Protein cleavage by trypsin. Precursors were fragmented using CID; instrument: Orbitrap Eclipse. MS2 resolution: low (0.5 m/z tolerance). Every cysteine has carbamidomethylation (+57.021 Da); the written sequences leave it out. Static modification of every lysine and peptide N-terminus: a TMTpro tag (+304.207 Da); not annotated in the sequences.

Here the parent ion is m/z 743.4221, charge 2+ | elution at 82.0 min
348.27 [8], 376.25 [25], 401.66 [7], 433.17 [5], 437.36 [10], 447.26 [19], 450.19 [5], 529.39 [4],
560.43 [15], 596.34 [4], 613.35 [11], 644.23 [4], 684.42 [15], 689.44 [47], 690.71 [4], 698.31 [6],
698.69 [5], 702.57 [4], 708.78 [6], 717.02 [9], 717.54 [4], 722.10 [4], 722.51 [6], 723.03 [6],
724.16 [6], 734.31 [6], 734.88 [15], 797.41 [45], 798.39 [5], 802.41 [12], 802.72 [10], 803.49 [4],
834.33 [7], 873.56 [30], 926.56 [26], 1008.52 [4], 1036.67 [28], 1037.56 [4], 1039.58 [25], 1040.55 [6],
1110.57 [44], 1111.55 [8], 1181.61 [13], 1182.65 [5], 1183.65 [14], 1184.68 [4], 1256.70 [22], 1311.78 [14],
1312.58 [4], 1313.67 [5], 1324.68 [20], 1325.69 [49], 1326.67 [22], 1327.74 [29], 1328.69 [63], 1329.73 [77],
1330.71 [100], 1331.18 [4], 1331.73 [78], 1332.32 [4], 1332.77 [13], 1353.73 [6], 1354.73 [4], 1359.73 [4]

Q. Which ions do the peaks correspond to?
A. {"450.19": "y(3)+", "613.35": "y(4)+", "684.42": "y(5)+", "797.41": "y(6)+", "926.56": "y(7)+", "1039.58": "y(8)+", "1110.57": "y(9)+", "376.25": "b(1)+", "447.26": "b(2)+", "560.43": "b(3)+", "689.44": "b(4)+", "802.41": "b(5)+", "873.56": "b(6)+", "1036.67": "b(7)+", "1183.65": "b(8)+", "1311.78": "b(9)+", "433.17": "y(3)-NH3+", "596.34": "y(4)-NH3+", "348.27": "a(1)+", "798.39": "y(6)+ 13C", "1037.56": "b(7)+ 13C", "1040.55": "y(8)+ 13C", "1111.55": "y(9)+ 13C", "1184.68": "b(8)+ 13C", "1312.58": "b(9)+ 13C"}

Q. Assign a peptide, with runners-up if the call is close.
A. AALELAYFQR
Assignment confidence: secure